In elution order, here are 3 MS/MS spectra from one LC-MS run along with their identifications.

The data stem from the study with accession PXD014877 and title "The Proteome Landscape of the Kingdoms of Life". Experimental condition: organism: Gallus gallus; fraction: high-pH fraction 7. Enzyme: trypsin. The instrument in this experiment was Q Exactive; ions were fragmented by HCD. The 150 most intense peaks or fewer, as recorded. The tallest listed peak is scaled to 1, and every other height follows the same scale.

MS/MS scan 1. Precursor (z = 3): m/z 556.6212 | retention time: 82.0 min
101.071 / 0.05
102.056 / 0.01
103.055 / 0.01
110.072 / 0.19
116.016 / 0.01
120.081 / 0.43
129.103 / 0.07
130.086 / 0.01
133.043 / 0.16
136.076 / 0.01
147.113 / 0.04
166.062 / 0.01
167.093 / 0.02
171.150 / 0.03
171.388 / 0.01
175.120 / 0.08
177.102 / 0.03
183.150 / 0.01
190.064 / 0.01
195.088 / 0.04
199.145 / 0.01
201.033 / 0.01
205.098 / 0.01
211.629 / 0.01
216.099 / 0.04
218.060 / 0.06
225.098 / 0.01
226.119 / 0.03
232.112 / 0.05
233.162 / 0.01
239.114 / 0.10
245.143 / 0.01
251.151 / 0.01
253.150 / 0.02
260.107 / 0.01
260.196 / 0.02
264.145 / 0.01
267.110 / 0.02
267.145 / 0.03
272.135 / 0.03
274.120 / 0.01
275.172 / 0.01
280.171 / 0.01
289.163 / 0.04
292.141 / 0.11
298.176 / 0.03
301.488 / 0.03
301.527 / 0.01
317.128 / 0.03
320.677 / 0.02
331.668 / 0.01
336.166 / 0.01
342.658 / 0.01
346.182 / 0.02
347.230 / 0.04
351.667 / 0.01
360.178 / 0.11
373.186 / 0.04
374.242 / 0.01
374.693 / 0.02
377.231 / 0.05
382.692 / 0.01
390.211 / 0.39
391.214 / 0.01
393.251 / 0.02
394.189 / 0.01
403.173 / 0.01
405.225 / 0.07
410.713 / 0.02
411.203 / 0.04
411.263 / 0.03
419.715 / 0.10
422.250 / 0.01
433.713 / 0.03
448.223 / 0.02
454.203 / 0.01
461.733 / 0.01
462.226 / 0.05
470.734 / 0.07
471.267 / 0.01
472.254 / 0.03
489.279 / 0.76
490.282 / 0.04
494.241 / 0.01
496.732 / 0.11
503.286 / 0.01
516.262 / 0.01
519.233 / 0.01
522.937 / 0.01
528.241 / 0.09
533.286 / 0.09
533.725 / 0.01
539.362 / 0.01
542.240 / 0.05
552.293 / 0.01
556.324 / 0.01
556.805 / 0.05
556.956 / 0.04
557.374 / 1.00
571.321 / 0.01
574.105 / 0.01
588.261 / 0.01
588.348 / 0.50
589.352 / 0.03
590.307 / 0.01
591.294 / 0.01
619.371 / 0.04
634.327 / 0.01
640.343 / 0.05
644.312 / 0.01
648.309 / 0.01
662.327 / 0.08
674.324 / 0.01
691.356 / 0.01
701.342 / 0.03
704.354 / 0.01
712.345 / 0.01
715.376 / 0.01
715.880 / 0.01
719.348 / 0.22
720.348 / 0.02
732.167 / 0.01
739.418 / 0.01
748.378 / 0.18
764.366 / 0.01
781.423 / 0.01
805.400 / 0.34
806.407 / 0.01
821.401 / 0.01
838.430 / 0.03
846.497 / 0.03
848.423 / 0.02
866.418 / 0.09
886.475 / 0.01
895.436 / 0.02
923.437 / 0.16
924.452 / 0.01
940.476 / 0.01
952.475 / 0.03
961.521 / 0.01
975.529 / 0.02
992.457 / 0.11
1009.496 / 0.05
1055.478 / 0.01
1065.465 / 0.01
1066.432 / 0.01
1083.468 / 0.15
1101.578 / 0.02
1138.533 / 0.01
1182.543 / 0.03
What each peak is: 147.113 y1 +K, 275.172 y2 +Q, 374.242 y3 +V, 503.286 y4 +E, 640.343 y5 +H, 320.677 y5²⁺, 739.418 y6 +V, 886.475 y7 +F, 1101.578 y9 +SQ, 715.376 y12²⁺ +SQL, 522.937 y13³⁺ +H, 239.114 b2 +TH, 454.203 b4 +SQ, 129.103 y1-H2O, 130.086 y1-NH3, 764.366 b7-H2O, 382.692 b7-H2O²⁺, 101.071 Imm-Q, 102.056 Imm-E, 110.072 Imm-H, 120.081 Imm-F, 715.880 y12²⁺ 13C
What it could be:
* THSQLSQFVHEVQK (prob. 90%)
Modifications: none; Precursor mass error: -0.6 ppm; Bond coverage: 11 of 13; Organism: Gallus gallus; Order taken from the database: S3-Q4, S6-Q7
Probable second peptide in the scan: PGHLQEGFGC(cam)VVTNR/3 at m/z 557.61, with 175.120 y1, 289.163 y2, 292.141 b3, 390.211 y3, 405.225 b4, 489.279 y4, 533.286 b5, 588.348 y5, 662.327 b6, 719.348 b7, 748.378 y6, 805.400 y7, 866.418 b8, 923.437 b9, 952.475 y8, 1009.496 y9, 1083.468 b10, 1138.533 y10, 1182.543 b11

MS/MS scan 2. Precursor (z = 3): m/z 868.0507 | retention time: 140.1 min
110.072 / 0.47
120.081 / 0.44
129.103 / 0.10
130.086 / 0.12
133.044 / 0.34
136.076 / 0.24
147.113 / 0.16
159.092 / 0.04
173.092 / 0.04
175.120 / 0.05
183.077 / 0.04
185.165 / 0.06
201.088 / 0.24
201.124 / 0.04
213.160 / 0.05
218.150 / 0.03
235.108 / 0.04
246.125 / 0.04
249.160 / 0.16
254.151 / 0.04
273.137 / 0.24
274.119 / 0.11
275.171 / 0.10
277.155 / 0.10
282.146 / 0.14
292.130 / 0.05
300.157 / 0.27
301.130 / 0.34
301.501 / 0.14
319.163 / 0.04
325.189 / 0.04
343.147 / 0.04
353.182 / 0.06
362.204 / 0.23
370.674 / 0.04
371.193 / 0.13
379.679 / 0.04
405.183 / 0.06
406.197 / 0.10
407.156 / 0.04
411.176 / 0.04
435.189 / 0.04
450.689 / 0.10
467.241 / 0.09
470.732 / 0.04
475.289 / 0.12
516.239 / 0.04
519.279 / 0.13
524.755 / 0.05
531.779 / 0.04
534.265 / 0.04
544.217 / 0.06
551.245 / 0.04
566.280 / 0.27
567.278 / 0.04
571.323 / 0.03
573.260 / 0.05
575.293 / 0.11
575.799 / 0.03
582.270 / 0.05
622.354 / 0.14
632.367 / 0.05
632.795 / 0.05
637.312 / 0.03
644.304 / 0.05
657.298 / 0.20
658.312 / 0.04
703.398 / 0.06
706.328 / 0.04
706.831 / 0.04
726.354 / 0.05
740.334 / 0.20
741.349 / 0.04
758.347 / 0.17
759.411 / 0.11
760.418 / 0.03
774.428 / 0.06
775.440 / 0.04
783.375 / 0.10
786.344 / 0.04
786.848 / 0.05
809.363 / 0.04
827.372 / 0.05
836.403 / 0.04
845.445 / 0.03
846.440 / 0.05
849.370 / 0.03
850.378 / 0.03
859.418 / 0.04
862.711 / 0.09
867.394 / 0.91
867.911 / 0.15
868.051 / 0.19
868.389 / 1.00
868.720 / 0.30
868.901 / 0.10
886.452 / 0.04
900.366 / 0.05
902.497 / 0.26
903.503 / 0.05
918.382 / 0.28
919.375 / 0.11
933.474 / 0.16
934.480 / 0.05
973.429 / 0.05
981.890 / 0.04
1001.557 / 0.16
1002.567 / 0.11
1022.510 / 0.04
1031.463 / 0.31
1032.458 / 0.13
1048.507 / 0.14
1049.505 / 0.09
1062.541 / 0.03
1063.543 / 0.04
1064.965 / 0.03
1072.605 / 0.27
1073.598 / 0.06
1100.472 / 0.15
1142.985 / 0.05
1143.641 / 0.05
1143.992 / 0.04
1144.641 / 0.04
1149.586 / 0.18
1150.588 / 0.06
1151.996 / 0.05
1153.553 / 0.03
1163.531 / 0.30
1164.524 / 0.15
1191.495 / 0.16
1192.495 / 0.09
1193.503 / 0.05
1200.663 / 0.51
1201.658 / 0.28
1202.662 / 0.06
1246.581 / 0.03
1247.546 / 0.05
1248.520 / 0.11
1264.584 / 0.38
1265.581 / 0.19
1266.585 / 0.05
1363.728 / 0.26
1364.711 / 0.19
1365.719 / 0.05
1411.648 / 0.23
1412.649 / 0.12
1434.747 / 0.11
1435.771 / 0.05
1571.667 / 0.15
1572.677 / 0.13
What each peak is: 147.113 y1 +K, 218.150 y2 +A, 275.171 y3 +G, 362.204 y4 +S, 475.289 y5 +L, 622.354 y6 +F, 759.411 y7 +H, 846.440 y8 +S, 933.474 y9 +S, 467.241 y9²⁺, 1048.507 y10 +D, 524.755 y10²⁺, 1163.531 y11 +D, 582.270 y11²⁺, 1264.584 y12 +T, 632.795 y12²⁺, 1411.648 y13 +F, 706.328 y13²⁺, 1571.667 y14 +C(cam), 786.344 y14²⁺, 973.429 y17²⁺ +TC(cam)L, 301.130 b2 +HY, 544.217 b4 +QD, 657.298 b5 +L, 758.347 b6 +T, 379.679 b6²⁺, 918.382 b7 +C(cam), 1031.463 b8 +L, 516.239 b8²⁺, 1191.495 b9 +C(cam), 129.103 y1-H2O, 130.086 y1-NH3, 201.124 y2-NH3, 173.092 y4-NH3²⁺, 573.260 y11-H2O²⁺, 1246.581 y12-H2O, 1247.546 y12-NH3, 1142.985 y20-NH3²⁺, 411.176 b3-H2O, 740.334 b6-H2O, 370.674 b6-H2O²⁺, 900.366 b7-H2O, 450.689 b7-H2O²⁺, 981.890 b16-H2O²⁺, 273.137 a2, 868.051 prec³⁺, 292.130 int. YQ, 407.156 int. YQD, 110.072 Imm-H, 120.081 Imm-F, 133.044 Imm-C(cam), 136.076 Imm-Y, 706.831 y13²⁺ 13C, 760.418 y7 13C, 786.848 y14²⁺ 13C, 934.480 y9 13C, 1032.458 b8 13C, 1049.505 y10 13C, 1164.524 y11 13C, 1192.495 b9 13C, 1193.503 b9 13C2, 1265.581 y12 13C, 1266.585 y12 13C2, 1412.649 y13 13C, 1572.677 y14 13C
What it could be:
* HYQDLTC(cam)LC(cam)FTDDSSHFLSGAK (prob. 99%)
Modifications: carbamidomethylation on C7 and carbamidomethylation on C9; Precursor mass error: +1.5 ppm; Bond coverage: 19 of 21; Order taken from the database: H1-Y2, Q3-D4

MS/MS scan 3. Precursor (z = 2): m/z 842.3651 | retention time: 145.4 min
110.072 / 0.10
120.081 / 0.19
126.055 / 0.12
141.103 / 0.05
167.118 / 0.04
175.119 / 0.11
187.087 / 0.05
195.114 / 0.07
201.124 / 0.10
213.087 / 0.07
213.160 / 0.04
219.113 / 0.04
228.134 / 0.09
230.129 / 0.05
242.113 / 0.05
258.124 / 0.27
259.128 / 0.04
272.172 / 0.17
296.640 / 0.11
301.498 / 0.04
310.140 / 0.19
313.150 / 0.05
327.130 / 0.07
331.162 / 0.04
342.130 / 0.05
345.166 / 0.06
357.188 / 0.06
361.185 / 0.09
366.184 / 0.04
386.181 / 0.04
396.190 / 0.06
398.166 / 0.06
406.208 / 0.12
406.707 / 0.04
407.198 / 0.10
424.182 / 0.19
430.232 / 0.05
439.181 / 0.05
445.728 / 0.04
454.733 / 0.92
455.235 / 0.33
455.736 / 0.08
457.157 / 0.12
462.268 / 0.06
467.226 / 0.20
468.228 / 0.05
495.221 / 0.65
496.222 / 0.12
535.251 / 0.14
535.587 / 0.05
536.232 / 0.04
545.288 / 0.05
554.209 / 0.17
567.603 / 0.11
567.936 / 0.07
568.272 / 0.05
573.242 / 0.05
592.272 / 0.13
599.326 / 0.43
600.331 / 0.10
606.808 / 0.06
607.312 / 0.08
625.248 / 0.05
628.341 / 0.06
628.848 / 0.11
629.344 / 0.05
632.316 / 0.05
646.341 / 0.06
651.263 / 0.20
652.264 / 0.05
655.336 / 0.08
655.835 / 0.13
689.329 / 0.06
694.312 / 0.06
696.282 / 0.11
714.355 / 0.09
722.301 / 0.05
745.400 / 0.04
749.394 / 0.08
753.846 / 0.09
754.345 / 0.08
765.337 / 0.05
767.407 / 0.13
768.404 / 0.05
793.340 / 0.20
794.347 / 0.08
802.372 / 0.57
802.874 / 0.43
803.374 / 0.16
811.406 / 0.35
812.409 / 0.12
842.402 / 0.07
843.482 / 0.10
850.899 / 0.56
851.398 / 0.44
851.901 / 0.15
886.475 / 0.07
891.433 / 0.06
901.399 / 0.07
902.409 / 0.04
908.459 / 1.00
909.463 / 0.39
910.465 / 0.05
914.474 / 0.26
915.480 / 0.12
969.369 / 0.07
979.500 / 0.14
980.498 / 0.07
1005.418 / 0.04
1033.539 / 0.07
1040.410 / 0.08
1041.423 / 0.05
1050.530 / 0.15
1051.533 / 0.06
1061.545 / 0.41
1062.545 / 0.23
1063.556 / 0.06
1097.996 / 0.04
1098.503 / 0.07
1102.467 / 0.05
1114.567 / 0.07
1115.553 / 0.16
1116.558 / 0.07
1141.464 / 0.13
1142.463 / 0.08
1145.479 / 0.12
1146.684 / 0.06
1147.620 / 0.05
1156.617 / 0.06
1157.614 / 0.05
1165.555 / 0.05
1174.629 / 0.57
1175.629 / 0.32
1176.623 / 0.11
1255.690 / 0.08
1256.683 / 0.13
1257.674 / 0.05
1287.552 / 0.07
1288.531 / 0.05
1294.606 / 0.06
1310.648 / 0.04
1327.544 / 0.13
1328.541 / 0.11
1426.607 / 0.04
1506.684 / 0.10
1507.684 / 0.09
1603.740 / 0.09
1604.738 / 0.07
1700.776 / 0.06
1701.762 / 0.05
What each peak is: 175.119 y1 +R, 361.185 y3 +GE, 694.312 y6 +FAD, 969.369 y8 +C(cam)D, 1040.410 y9 +A, 1141.464 y10 +T, 1327.544 y11 +W, 1426.607 y12 +V, 258.124 b2 +AW, 357.188 b3 +V, 230.129 a2, 120.081 Imm-F, 259.128 b2 13C, 1041.423 y9 13C, 1142.463 y10 13C, 1328.541 y11 13C
What it could be:
* AWVWTAC(cam)DFADGER (prob. 90%)
Modifications: carbamidomethylation on C7; Precursor mass error: +0.5 ppm; Bond coverage: 8 of 13; Organism: Gallus gallus; Order taken from the database: A1-W2, C7-D8, F9-D11, G12-E13